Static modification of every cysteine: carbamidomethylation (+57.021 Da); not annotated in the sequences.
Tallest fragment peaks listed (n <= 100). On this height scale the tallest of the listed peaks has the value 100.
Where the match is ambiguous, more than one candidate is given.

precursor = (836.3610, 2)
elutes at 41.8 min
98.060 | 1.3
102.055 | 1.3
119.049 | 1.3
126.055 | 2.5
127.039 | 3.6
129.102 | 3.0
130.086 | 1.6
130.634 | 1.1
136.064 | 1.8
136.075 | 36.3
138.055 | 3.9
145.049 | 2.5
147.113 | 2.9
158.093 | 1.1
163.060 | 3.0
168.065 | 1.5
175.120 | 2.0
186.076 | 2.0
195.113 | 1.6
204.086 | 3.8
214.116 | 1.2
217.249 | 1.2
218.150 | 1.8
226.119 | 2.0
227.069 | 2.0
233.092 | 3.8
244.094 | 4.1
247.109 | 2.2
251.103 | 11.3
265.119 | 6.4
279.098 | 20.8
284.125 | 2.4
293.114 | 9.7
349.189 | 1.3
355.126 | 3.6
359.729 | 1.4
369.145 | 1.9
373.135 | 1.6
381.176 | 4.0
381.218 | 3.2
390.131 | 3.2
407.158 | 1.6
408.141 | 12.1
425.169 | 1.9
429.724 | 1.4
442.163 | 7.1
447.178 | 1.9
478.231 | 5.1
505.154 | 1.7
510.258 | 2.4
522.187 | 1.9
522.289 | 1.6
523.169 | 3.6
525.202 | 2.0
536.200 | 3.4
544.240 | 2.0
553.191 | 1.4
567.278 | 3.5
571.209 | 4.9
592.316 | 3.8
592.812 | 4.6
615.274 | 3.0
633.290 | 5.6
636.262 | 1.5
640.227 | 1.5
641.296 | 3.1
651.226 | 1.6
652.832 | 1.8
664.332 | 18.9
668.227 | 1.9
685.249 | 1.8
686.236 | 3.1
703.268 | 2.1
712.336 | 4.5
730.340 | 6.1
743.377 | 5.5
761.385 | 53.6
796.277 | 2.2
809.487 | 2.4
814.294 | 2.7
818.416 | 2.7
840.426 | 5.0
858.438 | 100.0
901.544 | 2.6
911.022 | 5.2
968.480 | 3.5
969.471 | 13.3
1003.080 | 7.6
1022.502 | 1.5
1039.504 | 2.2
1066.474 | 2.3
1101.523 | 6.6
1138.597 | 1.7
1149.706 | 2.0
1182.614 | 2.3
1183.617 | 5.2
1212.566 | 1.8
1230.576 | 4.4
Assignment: YDYEDQPPPGEYAK
Reliability: firm
Elemental formula: C76H102N16O27
Precursor mass error: -1.5 ppm
Backbone bonds with an ion: 12 of 13
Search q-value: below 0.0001
Order not fixed by the main ion series: Y1-D2
Ions assigned: y8 (858.438), y7 (761.385), imm. Y (136.075), b2 (279.098), y6 (664.332), y9-NH3 (969.471), int(DYE) (408.141), a2 (251.103), int(YE) (293.114), b3 (442.163), y10 (1101.523), int(YE-CO) (265.119), y7-H2O (743.377), int(PPPGE) (478.231), y8-H2O (840.426), b4 (571.209), y11 (1230.576), int(DQ) (244.094), int(PPGE) (381.176), int(EDQ-H2O) (355.126), int(DYED) (523.169), y9-H2O (968.480), y5 (567.278), int(YEDQ) (536.200), int(DYE-H2O) (390.131), y3 (381.218), b5 (686.236), int(PPPGEY) (641.296), y1-H2O (129.102), y1 (147.113), b6 (814.294), y4 (510.258), int(PGE) (284.125), b6-H2O (796.277), int(PPGEY) (544.240), int(QP) (226.119), b5-H2O (668.227), y11-H2O (1212.566), y2 (218.150), y1-NH3 (130.086), int(PP) (195.113), int(EDQ) (373.135), b4-H2O (553.191), y8 2+ (429.724), int(PPPG) (349.189), imm. E (102.055)

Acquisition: Species of origin: Toxoplasma gondii ME49. Conditions of this sample: strain: ME49; extract: in-gel tryptic digest. The sample was digested using trypsin. Instrument = Orbitrap Eclipse.